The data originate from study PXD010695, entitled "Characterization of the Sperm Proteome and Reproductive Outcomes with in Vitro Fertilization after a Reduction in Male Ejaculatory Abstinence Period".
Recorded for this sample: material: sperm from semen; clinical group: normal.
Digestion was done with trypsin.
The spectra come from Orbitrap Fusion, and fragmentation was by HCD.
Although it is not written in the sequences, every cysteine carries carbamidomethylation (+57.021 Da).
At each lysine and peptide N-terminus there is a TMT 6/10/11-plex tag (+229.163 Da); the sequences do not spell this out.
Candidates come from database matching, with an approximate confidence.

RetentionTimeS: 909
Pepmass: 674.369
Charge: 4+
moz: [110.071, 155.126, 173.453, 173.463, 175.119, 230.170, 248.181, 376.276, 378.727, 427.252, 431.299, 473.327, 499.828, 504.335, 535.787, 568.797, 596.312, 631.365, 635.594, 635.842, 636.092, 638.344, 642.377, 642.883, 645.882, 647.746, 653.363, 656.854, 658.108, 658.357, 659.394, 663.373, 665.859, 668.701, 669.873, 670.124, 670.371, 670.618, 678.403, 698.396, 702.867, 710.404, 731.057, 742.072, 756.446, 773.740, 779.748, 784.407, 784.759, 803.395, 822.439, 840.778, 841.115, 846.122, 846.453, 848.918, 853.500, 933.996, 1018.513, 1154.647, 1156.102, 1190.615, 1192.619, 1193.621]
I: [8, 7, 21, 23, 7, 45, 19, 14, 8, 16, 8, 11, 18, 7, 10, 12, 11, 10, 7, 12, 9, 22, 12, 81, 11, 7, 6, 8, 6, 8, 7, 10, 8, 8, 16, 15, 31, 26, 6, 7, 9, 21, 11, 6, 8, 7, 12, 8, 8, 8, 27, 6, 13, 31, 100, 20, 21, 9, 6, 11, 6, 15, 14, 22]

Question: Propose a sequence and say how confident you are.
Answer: NQMAEKDEYEHKQK (good)

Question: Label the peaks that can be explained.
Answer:
y1	376.28
y2	504.34
y3++	431.30
y4++	499.83
y6++	645.88
y7++	710.40
y9+++	631.37
b5	803.40
b7++	638.34
b8++	702.87
b9++	784.41
b10++	848.92
b12+++	731.06
b13+++	773.74
parent-H2O++++	669.87
parent-NH3++++	670.12
imm H	110.07
cleaved tag	230.17
parent-NH3++++ iso1	670.37
parent-NH3++++ iso2	670.62

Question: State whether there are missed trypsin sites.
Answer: Count: 2. Location: after K6 and K12.

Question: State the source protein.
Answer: Heat shock-related 70 kDa protein 2 (HSPA2, P54652), residues 587 to 600.

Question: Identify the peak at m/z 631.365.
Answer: m/z 631.365 is due to y9+++, that is, the last 9 residues (KDEYEHKQK), charge 3+.

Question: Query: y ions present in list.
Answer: y1, y2, y3, y4, y6, y7 and y9.